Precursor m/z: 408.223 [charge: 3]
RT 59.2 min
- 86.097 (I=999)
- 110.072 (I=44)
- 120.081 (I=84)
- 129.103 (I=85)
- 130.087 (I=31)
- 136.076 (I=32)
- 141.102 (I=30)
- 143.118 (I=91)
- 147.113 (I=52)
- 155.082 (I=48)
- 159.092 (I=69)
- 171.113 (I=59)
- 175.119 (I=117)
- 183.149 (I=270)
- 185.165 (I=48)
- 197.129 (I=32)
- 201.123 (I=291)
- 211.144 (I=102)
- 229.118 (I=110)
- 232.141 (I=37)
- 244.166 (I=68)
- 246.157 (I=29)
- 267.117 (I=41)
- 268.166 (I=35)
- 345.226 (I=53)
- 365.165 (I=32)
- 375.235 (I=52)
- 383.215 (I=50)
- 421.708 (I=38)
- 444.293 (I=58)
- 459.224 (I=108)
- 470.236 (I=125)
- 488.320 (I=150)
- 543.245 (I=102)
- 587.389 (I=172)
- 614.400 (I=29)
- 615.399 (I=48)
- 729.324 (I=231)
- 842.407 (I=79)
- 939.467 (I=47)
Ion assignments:
m/z 175.119: y1
m/z 246.157: y2
m/z 383.215: y3
m/z 543.245: y4
m/z 729.324: y5
m/z 365.165: y5++
m/z 842.407: y6
m/z 421.708: y6++
m/z 939.467: y7
m/z 470.236: y7++
m/z 171.113: b2
m/z 143.118: a2
m/z 183.149: int IP-CO
m/z 211.144: int IP
m/z 268.166: int GIP
m/z 86.097: imm L/I
m/z 110.072: imm H
m/z 159.092: imm W
Top hit: LGIPLWC[+57.0215]HAR
Estimated probability: 0.99
Lower-ranked matches: none found
Modified residues: carbamidomethylation on C7 | Molecular formula: C56H87N17O12S | Matched intensity: 60% | Bond coverage: 8 of 9 | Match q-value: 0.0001 | Order not fixed by the main ion series: L1-G2

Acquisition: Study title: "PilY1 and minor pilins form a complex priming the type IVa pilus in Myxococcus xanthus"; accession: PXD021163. Taxon: Myxococcus xanthus DK 1622. Sample details: strain: DK1622 derivative. The digesting enzyme was trypsin. Run on Q Exactive.